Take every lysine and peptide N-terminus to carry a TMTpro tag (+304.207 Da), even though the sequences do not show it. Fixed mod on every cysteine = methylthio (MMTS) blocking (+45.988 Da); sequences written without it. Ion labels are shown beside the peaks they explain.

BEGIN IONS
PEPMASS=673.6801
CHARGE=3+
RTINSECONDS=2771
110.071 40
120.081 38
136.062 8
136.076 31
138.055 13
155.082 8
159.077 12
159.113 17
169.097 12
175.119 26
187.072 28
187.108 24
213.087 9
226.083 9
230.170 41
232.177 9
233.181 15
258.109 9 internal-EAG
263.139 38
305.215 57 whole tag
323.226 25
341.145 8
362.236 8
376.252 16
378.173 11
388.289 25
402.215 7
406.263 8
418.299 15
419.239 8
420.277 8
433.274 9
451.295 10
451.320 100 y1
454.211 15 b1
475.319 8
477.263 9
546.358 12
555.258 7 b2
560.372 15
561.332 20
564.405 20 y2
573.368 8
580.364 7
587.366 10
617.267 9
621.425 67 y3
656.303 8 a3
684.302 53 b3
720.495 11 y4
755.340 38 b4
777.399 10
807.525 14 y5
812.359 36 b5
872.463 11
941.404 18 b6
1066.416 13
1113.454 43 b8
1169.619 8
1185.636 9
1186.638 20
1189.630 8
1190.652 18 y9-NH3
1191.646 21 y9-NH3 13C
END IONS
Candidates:
* CTEAGEGDVSVGIK [99%]
Theoretical neutral mass: 2018.0310 Da | Intensity explained: 43% | Cleavages seen: 12 of 13 | Taxon: Homo sapiens | Precursor neutral mass: 2018.018 Da | Order not fixed by the main ion series: G7-D8

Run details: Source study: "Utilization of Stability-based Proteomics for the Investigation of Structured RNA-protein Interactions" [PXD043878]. Biological source: Homo sapiens. Recorded for this sample: strain: LNCaP; material: nuclear lysate. For digestion, trypsin was used. The mass spectrometer used was Orbitrap Exploris 480, with HCD as the fragmentation method.